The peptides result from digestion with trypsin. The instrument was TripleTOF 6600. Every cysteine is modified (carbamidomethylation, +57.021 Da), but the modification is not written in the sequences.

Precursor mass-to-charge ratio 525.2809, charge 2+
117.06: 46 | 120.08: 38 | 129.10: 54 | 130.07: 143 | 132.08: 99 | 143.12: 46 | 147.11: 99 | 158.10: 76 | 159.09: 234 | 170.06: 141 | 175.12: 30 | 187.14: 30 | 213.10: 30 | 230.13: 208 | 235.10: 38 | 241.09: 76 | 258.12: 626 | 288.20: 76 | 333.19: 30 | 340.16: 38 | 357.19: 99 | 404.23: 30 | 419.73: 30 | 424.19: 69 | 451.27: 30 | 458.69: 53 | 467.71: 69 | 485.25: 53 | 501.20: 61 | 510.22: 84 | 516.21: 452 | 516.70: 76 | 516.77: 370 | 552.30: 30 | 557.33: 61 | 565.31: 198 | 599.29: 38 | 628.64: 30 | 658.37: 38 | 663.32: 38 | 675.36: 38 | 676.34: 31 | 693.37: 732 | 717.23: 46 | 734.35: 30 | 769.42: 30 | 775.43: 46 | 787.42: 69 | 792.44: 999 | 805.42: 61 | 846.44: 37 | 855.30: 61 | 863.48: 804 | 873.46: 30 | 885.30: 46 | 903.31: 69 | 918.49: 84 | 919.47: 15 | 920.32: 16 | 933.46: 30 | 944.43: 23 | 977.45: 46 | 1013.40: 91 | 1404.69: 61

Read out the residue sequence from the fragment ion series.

Converting the precursor at m/z 525.2809 (2+) to neutral mass gives 1048.547 Da.

Reading the y ions from the C-terminus, with water plus a proton (19.018) as the start:
y1 175.12: +156.10 = R
y2 288.20: +113.08 = L/I
y3 451.27: +163.07 = Y
y4 565.31: +114.04 = N
y5 693.37: +128.06 = Q
y6 792.44: +99.07 = V
y7 863.48: +71.04 = A
From the end of the y ladder to the whole peptide (MH+): 186.07 = W

Series: b; read from: N-terminus; start: a proton (1.007):
b2 258.12: +257.11 = a mass that would fit A + W, or E + Q
b3 357.19: +99.07 = V
b4 485.25: +128.06 = Q
b5 599.29: +114.04 = N
Last b ion to MH+ minus water: 432.25 = residues left unassigned

The peptide assignment is WAVQNYLR, for which the calculated mass is 1048.545 Da. These steps cannot tell L from I.

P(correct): 99%
What each peak is: 792.44 = y6; 863.48 = y7; 693.37 = y5; 258.12 = b2; 516.77 = parent-NH3^2; 159.09 = imm W; 230.13 = a2; 565.31 = y4; 357.19 = b3; 288.20 = y2; 485.25 = b4; 599.29 = b5; 846.44 = y7-NH3; 676.34 = y5-NH3; 451.27 = y3; 175.12 = y1